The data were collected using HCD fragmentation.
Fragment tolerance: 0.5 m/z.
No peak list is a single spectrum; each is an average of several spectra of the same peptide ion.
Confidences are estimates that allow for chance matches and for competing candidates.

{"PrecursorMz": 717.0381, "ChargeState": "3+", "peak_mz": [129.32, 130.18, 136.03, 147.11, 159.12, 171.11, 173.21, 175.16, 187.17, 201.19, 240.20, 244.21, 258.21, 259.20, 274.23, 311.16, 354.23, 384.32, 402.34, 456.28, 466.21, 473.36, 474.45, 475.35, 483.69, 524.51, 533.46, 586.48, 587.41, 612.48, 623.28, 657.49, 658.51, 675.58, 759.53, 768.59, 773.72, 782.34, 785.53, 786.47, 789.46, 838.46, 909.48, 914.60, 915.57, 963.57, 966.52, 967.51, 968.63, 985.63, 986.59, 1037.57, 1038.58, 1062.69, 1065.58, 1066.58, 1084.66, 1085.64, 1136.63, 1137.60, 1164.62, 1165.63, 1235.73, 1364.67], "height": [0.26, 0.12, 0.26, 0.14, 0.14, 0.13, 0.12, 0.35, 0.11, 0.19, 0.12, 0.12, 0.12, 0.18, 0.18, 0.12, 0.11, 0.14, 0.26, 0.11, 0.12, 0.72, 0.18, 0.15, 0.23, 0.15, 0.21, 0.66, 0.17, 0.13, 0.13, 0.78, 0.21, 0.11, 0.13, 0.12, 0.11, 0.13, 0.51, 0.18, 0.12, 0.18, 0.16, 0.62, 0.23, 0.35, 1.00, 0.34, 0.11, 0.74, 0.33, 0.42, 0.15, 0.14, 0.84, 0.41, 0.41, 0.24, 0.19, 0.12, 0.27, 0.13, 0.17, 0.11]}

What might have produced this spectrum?
SRESYTNAGVVAEQAIAQVR (99%)

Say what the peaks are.
| m/z | ion |
|---|---|
| 175.16 | y1 |
| 274.23 | y2 |
| 402.34 | y3 |
| 473.36 | y4 |
| 586.48 | y5 |
| 657.49 | y6 |
| 785.53 | y7 |
| 914.60 | y8 |
| 985.63 | y9 |
| 1084.66 | y10 |
| 244.21 | b2 |
| 187.17 | b3++ |
| 623.28 | b5 |
| 838.46 | b7 |
| 909.48 | b8 |
| 966.52 | b9 |
| 483.69 | b9++ |
| 1065.58 | b10 |
| 533.46 | b10++ |
| 1164.62 | b11 |
| 1235.73 | b12 |
| 1364.67 | b13 |
| 782.34 | b15++ |
| 384.32 | y3-H2O |
| 456.28 | y4-NH3 |
| 524.51 | b10-H2O++ |
| 136.03 | Y immonium |
| 474.45 | y4 13C |
| 587.41 | y5 13C |
| 658.51 | y6 13C |
| 786.47 | y7 13C |
| 915.57 | y8 13C |
| 967.51 | b9 13C |
| 986.59 | y9 13C |
| 1066.58 | b10 13C |
| 1085.64 | y10 13C |
| 1165.63 | b11 13C |

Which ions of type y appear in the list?
y1, y2, y3, y4, y5, y6, y7, y8, y9 and y10.

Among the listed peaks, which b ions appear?
b2, b3, b5, b7, b8, b9, b10, b11, b12, b13 and b15.

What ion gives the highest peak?
At m/z 966.52: b9, corresponding to the first 9 residues (SRESYTNAG), charge 1+.

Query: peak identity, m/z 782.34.
m/z 782.34 = b15++; the first 15 residues (SRESYTNAGVVAEQA), charge 2+.